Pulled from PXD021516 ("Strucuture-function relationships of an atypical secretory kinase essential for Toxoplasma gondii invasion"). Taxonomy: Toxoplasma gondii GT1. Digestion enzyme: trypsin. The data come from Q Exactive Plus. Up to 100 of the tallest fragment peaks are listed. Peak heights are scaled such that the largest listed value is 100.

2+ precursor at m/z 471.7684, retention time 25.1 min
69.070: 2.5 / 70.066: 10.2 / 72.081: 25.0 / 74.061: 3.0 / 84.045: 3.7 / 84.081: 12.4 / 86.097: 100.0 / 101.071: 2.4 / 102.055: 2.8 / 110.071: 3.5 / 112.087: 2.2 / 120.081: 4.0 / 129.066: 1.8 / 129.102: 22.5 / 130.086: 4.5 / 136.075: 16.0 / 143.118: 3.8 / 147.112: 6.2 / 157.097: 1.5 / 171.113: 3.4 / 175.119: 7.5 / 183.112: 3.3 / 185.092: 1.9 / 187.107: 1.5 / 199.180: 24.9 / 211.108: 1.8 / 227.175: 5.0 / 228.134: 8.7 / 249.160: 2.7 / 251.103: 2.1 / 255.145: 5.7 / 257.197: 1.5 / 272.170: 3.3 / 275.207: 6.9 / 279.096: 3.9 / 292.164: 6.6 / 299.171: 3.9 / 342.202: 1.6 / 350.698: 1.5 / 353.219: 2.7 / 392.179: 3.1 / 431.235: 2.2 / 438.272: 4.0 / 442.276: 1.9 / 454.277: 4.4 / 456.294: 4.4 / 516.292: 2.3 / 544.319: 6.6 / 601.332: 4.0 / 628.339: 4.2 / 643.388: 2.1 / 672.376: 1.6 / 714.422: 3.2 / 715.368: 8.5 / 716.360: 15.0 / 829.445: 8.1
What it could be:
  ILDYYKK, almost certain
Theoretical neutral mass: 941.5222 Da
Error: +0.0 ppm
Explained intensity: 61%
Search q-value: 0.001
Protein's organism: Toxoplasma gondii
Order not shown by the fragments: none
Fragment assignments:
ion	m/z
imm(K-NH3)	84.08
imm(L/I)	86.10
y1-H2O	129.10
y1-NH3	130.09
imm(Y)	136.08
y1	147.11
a2	199.18
b2	227.18
internal-DY-CO	251.10
y2-H2O	257.20
y2	275.21
internal-DY	279.10
internal-YK	292.16
b3	342.20
internal-LDY	392.18
y3	438.27
y4	601.33
y5	716.36
y6	829.45